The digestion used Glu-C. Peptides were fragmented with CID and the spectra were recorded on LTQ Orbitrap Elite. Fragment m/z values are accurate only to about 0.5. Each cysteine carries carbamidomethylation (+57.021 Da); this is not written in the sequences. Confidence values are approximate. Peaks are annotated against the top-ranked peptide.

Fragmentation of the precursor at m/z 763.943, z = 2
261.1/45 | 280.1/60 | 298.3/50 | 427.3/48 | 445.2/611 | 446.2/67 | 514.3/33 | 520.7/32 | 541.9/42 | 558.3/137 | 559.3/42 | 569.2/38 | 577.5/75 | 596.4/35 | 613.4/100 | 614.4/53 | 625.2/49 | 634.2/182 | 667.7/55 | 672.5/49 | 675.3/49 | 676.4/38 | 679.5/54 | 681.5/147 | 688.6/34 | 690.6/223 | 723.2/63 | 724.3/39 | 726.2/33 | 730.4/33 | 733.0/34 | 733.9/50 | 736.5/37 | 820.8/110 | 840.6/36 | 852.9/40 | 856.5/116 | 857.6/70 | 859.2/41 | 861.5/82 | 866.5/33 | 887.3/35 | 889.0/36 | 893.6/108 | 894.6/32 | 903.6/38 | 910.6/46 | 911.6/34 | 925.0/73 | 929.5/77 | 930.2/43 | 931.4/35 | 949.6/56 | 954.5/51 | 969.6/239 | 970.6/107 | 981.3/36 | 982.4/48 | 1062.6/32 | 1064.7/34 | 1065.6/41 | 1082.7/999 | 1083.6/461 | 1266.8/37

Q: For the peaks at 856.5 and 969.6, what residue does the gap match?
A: Gap 113.1: leucine or isoleucine (L/I), residue mass 113.1.

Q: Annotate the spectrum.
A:
261.1: y2 +LE
445.2: y4 +PS
558.3: y5 +L
514.3: b5
613.4: b6 +V
856.5: b8 +QD
969.6: b9 +I
1082.7: b10 +L
1266.8: b12 +PS
634.2: b12^2
690.6: b13^2 +L
596.4: b6-NH3
1064.7: b10-H2O
1065.6: b10-NH3
681.5: b13-H2O^2
446.2: y4 isotope
559.3: y5 isotope
614.4: b6 isotope
857.6: b8 isotope
970.6: b9 isotope
1083.6: b10 isotope

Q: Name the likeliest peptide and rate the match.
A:
* KKVSAVQDILPSLE (0.99)

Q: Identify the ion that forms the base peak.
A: m/z 1082.7, ion b10, the first 10 residues (KKVSAVQDIL), charge 1+.